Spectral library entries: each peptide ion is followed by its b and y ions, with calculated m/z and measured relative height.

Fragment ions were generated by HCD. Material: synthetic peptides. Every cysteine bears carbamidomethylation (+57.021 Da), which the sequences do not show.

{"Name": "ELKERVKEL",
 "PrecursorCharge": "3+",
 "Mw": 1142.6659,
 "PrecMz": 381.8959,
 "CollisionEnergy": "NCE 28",
 "ms2": [[132.102,0.21,"y(1)"],[243.134,0.13,"b(2)"],[322.708,0.04,"y(5)(2+)"],[378.224,0.06,"b(6)(2+)"],[387.229,0.22,"y(6)(2+)"],[442.272,0.13,"b(7)(2+)"],[451.277,0.50,"y(7)(2+)"],[506.793,1.00,"b(8)(2+)"],[507.819,0.13,"y(8)(2+)"],[773.452,0.06,"y(6)"]]}

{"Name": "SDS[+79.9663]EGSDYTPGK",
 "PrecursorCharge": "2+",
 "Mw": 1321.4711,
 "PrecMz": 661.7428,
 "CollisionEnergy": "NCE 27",
 "ms2": [[147.113,0.05,"y(1)"],[203.066,0.11,"b(2)"],[204.134,0.07,"y(2)"],[301.187,1.00,"y(3)"],[370.065,0.03,"b(3)"],[402.235,0.21,"y(4)"],[556.129,0.01,"b(5)"],[565.298,0.08,"y(5)"],[680.325,0.08,"y(6)"],[758.188,0.03,"b(7)"],[767.357,0.15,"y(7)"],[824.378,0.40,"y(8)"],[921.251,0.01,"b(8)"],[953.421,0.08,"y(9)"],[1120.419,0.07,"y(10)"]]}

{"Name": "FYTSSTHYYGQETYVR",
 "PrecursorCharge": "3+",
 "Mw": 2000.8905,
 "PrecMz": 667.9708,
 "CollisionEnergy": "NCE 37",
 "ms2": [[175.119,0.23,"y(1)"],[274.187,0.06,"y(2)"],[311.139,0.13,"b(2)"],[412.187,0.02,"b(3)"],[437.251,0.09,"y(3)"],[538.298,0.23,"y(4)"],[658.307,0.20,"y(10)(2+)"],[667.341,0.17,"y(5)"],[708.831,0.02,"y(11)(2+)"],[752.347,0.02,"y(12)(2+)"],[795.400,0.09,"y(6)"],[795.863,0.06,"y(13)(2+)"],[846.387,0.09,"y(14)(2+)"],[852.421,0.56,"y(7)"],[927.918,0.01,"y(15)(2+)"],[1015.484,1.00,"y(8)"],[1178.548,0.95,"y(9)"],[1315.607,0.19,"y(10)"],[1416.654,0.04,"y(11)"]]}

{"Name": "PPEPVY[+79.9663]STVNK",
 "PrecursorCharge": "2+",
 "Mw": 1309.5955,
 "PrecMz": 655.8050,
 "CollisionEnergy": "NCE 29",
 "ms2": [[147.113,0.31,"y(1)"],[195.113,0.12,"b(2)"],[261.156,0.78,"y(2)"],[324.155,0.51,"b(3)"],[360.224,0.09,"y(3)"],[445.705,0.02,"y(7)(2+)"],[461.272,0.04,"y(4)"],[494.231,0.55,"y(8)(2+)"],[520.277,0.11,"b(5)"],[548.304,0.09,"y(5)"],[558.752,0.04,"y(9)(2+)"],[607.279,0.86,"y(10)(2+)"],[763.306,0.16,"b(6)"],[850.338,0.09,"b(7)"],[890.402,0.05,"y(7)"],[951.386,0.23,"b(8)"],[987.455,1.00,"y(8)"],[1050.454,0.49,"b(9)"],[1116.497,0.10,"y(9)"],[1164.497,0.28,"b(10)"],[1213.550,0.24,"y(10)"]]}

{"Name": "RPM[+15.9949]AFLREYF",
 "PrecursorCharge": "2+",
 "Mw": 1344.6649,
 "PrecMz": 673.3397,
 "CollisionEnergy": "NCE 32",
 "ms2": [[166.086,1.00,"y(1)"],[254.161,0.15,"b(2)"],[329.150,0.57,"y(2)"],[444.747,0.43,"b(7)(2+)"],[509.269,0.63,"b(8)(2+)"],[546.763,0.14,"y(8)(2+)"],[590.800,0.45,"b(9)(2+)"],[595.289,0.18,"y(9)(2+)"],[619.302,0.29,"b(5)"],[727.377,0.18,"y(5)"],[732.386,0.34,"b(6)"],[874.446,0.15,"y(6)"],[945.483,0.52,"y(7)"],[1189.571,0.37,"y(9)"]]}

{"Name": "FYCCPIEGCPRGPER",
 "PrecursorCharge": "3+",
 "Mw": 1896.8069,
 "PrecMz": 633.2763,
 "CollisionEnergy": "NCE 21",
 "ms2": [[175.119,0.02,"y(1)"],[311.139,0.16,"b(2)"],[464.725,0.05,"y(8)(2+)"],[471.170,0.16,"b(3)"],[529.246,0.03,"y(9)(2+)"],[585.788,0.02,"y(10)(2+)"],[631.200,0.08,"b(4)"],[634.314,0.76,"y(11)(2+)"],[714.330,0.51,"y(12)(2+)"],[794.345,1.00,"y(13)(2+)"],[862.355,0.02,"b(14)(2+)"],[875.877,0.10,"y(14)(2+)"]]}

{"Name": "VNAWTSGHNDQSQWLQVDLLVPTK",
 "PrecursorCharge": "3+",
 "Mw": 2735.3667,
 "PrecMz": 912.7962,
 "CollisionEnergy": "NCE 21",
 "ms2": [[345.213,1.00,"y(3)"],[444.282,0.29,"y(4)"],[713.311,0.14,"b(13)(2+)"],[785.477,0.14,"y(7)"],[806.350,0.29,"b(14)(2+)"],[862.892,0.14,"b(15)(2+)"],[884.545,0.29,"y(8)"],[926.922,0.29,"b(16)(2+)"],[1012.604,0.29,"y(9)"],[1090.511,0.29,"b(19)(2+)"],[1125.688,0.29,"y(10)"],[1133.577,0.14,"y(20)(2+)"],[1147.053,0.43,"b(20)(2+)"],[1196.588,0.43,"b(21)(2+)"]]}

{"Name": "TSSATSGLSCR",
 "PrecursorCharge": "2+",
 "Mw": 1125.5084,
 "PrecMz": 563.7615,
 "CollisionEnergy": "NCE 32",
 "ms2": [[175.119,0.09,"y(1)"],[189.087,0.40,"b(2)"],[276.119,0.07,"b(3)"],[335.150,0.03,"y(2)"],[347.156,0.06,"b(4)"],[390.687,0.03,"y(7)(2+)"],[422.182,0.35,"y(3)"],[448.204,0.04,"b(5)"],[535.266,0.20,"y(4)"],[592.287,0.62,"y(5)"],[679.319,0.91,"y(6)"],[780.367,1.00,"y(7)"],[851.404,0.38,"y(8)"],[938.436,0.81,"y(9)"],[1025.468,0.09,"y(10)"]]}

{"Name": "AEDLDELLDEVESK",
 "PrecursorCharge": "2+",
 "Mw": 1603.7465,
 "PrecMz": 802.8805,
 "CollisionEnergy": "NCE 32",
 "ms2": [[147.113,0.06,"y(1)"],[201.087,0.48,"b(2)"],[234.145,0.25,"y(2)"],[316.114,1.00,"b(3)"],[363.187,0.22,"y(3)"],[462.256,0.19,"y(4)"],[544.225,0.10,"b(5)"],[591.298,0.20,"y(5)"],[673.268,0.08,"b(6)"],[706.325,0.45,"y(6)"],[786.352,0.06,"b(7)"],[819.409,0.52,"y(7)"],[899.436,0.02,"b(8)"],[932.494,0.35,"y(8)"],[1061.536,0.23,"y(9)"],[1176.563,0.46,"y(10)"],[1289.647,0.11,"y(11)"],[1404.674,0.16,"y(12)"]]}

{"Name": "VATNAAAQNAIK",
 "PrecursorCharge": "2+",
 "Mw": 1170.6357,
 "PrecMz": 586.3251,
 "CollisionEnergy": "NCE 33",
 "ms2": [[147.113,0.26,"y(1)"],[171.113,0.57,"b(2)"],[260.197,0.10,"y(2)"],[272.160,0.16,"b(3)"],[331.234,0.06,"y(3)"],[358.208,0.02,"y(7)(2+)"],[386.203,0.07,"b(4)"],[393.727,0.02,"y(8)(2+)"],[445.277,0.18,"y(4)"],[450.749,0.01,"y(9)(2+)"],[457.241,0.09,"b(5)"],[501.272,0.07,"y(10)(2+)"],[528.278,0.09,"b(6)"],[573.336,0.21,"y(5)"],[599.315,0.01,"b(7)"],[644.373,0.76,"y(6)"],[715.410,1.00,"y(7)"],[727.373,0.01,"b(8)"],[786.447,0.67,"y(8)"],[900.490,0.42,"y(9)"],[1001.537,0.30,"y(10)"],[1072.575,0.09,"y(11)"]]}

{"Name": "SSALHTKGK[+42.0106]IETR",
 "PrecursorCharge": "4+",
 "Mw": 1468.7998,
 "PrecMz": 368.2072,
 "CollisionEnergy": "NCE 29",
 "ms2": [[175.071,0.08,"b(2)"],[175.119,0.30,"y(1)"],[259.650,0.04,"y(4)(2+)"],[276.167,0.64,"y(2)"],[371.212,1.00,"y(9)(3+)"],[405.209,0.47,"y(3)"],[408.907,0.19,"y(10)(3+)"],[432.586,0.18,"y(11)(3+)"],[437.261,0.22,"y(7)(2+)"],[461.597,0.26,"y(12)(3+)"],[487.785,0.58,"y(8)(2+)"],[518.293,0.36,"y(4)"],[556.315,0.79,"y(9)(2+)"],[612.857,0.17,"y(10)(2+)"],[688.399,0.08,"y(5)"],[745.420,0.57,"y(6)"],[873.515,0.28,"y(7)"],[974.563,0.25,"y(8)"]]}

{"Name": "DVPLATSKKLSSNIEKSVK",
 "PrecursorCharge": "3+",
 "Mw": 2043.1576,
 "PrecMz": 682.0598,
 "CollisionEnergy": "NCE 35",
 "ms2": [[147.113,1.00,"y(1)"],[215.103,0.26,"b(2)"],[246.181,0.15,"y(2)"],[312.155,0.13,"b(3)"],[333.213,0.24,"y(3)"],[461.308,0.20,"y(4)"],[496.277,0.06,"b(5)"],[590.351,0.13,"y(5)"],[597.324,0.04,"b(6)"],[680.912,0.06,"y(12)(2+)"],[703.435,0.04,"y(6)"],[724.428,0.17,"y(13)(2+)"],[774.951,0.26,"y(14)(2+)"],[810.470,0.72,"y(15)(2+)"],[817.478,0.07,"y(7)"],[867.012,0.26,"y(16)(2+)"],[904.510,0.09,"y(8)"],[915.538,0.57,"y(17)(2+)"],[991.542,0.20,"y(9)"],[1104.626,0.15,"y(10)"],[1232.721,0.06,"y(11)"]]}

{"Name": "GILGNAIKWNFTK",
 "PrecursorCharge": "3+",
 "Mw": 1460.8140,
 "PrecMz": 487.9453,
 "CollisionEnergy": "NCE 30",
 "ms2": [[147.113,0.14,"y(1)"],[171.113,0.38,"b(2)"],[284.197,0.04,"b(3)"],[412.227,0.03,"y(6)(2+)"],[468.769,0.06,"y(7)(2+)"],[504.287,0.10,"y(8)(2+)"],[509.272,0.06,"y(4)"],[526.298,0.02,"b(6)"],[561.309,0.18,"y(9)(2+)"],[589.819,0.62,"y(10)(2+)"],[646.362,0.93,"y(11)(2+)"],[823.446,1.00,"y(6)"],[936.530,0.45,"y(7)"],[1007.567,0.18,"y(8)"],[1121.610,0.03,"y(9)"],[1178.632,0.08,"y(10)"]]}

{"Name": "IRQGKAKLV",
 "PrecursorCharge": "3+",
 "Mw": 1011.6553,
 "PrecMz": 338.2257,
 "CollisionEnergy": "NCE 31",
 "ms2": [[118.086,0.66,"y(1)"],[199.629,0.02,"b(3)(2+)"],[231.170,0.21,"y(2)"],[270.192,0.50,"b(2)"],[292.187,0.07,"b(5)(2+)"],[327.706,0.27,"b(6)(2+)"],[359.265,0.09,"y(3)"],[391.753,1.00,"b(7)(2+)"],[398.251,0.16,"b(3)"],[430.302,0.13,"y(4)"],[448.295,0.22,"b(8)(2+)"],[450.293,0.10,"y(8)(2+)"],[455.272,0.33,"b(4)"],[583.367,0.69,"b(5)"],[654.405,0.68,"b(6)"],[782.500,0.19,"b(7)"]]}